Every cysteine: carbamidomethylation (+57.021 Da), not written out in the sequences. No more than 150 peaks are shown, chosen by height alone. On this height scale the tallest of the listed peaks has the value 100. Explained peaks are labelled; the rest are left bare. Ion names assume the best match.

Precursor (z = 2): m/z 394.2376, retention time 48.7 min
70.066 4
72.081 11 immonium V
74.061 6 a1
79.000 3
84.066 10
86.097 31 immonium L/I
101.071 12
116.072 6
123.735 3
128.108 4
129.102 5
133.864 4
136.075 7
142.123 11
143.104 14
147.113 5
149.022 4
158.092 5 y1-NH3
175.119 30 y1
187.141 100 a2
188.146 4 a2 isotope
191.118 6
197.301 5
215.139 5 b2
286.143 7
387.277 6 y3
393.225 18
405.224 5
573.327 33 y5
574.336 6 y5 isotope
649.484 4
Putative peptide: TIGEVLR
Probability: 50%
Not ruled out: something unlisted (50%)
Measured neutral mass: 786.461 Da

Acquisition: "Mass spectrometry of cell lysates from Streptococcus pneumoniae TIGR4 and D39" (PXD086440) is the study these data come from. The study's record names Streptococcus pneumoniae TIGR4 and Streptococcus pneumoniae D39. Recorded for this sample: strain: TIGR4; genotype: wild type; material: cell lysate; extract: size-exclusion fractions 4-5, >10 kDa, SDS-PAGE band. The digesting enzyme was trypsin. Data acquired on Q Exactive HF.